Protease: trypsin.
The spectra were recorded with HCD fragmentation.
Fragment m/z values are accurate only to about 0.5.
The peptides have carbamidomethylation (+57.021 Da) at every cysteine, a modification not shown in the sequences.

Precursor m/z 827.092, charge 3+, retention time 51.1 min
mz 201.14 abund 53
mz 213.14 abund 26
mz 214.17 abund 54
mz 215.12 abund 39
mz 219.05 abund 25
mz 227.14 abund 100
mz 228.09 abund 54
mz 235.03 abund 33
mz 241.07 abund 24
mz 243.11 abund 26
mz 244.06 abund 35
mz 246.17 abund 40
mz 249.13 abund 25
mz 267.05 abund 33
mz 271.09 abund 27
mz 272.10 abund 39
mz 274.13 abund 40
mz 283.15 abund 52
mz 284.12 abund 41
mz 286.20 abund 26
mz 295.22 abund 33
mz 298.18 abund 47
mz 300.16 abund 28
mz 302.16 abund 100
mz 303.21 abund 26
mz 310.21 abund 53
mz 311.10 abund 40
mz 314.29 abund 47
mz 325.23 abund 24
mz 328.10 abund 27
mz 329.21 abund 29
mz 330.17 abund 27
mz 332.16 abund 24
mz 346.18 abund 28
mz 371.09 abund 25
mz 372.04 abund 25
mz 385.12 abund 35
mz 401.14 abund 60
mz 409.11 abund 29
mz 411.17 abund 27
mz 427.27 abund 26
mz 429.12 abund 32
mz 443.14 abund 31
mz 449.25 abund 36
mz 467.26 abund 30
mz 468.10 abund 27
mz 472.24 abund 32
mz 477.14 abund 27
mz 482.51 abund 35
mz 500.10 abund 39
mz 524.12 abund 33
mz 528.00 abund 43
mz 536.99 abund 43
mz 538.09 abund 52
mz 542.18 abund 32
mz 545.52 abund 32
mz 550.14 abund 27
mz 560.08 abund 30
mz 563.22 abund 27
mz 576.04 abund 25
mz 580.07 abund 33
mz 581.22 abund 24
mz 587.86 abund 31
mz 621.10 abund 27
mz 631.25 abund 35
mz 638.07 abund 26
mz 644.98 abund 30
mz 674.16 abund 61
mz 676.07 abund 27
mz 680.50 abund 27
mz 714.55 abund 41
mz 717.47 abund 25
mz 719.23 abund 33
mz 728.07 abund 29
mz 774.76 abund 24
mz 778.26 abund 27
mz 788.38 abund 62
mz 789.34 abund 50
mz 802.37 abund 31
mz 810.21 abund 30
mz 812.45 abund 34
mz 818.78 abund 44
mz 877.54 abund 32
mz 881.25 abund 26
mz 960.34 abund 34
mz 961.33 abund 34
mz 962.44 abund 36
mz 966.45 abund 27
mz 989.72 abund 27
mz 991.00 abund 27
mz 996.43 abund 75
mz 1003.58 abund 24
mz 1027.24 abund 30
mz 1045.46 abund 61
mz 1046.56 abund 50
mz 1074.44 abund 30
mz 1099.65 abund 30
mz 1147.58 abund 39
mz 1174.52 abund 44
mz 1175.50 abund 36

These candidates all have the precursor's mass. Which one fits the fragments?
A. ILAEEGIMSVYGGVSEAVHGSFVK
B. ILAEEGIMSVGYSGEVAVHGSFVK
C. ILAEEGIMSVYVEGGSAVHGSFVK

Best fit: C
Matched b and y ions per candidate: 12 for A, 12 for B and 14 for C.

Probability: 99%
Labelled peaks: y2 (246.17); y6 (674.16); y11 (1045.46); y12 (1174.52); y12²⁺ (587.86); y17²⁺ (877.54); y19²⁺ (962.44); y20²⁺ (1027.24); y21³⁺ (728.07); b2 (227.14); b3 (298.18); b4 (427.27); b15²⁺ (774.76); b4-H2O (409.11); y11 M+1 (1046.56); y12 M+1 (1175.50)